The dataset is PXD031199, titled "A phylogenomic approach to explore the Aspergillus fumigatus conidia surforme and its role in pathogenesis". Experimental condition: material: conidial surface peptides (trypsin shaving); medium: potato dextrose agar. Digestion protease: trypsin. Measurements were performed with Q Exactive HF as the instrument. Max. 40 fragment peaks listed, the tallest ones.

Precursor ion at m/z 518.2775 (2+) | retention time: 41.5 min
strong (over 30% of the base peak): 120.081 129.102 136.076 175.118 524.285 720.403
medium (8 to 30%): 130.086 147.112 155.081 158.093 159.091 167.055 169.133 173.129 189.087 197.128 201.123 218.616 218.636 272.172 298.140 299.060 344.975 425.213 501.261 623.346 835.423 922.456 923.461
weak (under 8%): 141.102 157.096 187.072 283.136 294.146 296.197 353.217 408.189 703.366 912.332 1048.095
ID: ISDPVVSYR
How sure: 99%
Alternative assignments: none
Calculated monoisotopic mass: 1034.5397 Da | Mass error: +0.8 ppm | Share of listed intensity explained: 58% | Order not fixed by the main ion series: S7-Y8
Assignments:
* 175.118 = y1
* 425.213 = y3
* 524.285 = y4
* 623.346 = y5
* 720.403 = y6
* 835.423 = y7
* 922.456 = y8
* 201.123 = b2
* 158.093 = y1-NH3
* 408.189 = y3-NH3
* 703.366 = y6-NH3
* 298.140 = b3-H2O
* 173.129 = a2
* 169.133 = int PV-CO
* 197.128 = int PV
* 296.197 = int PVV
* 136.076 = imm(Y)
* 923.461 = y8 iso1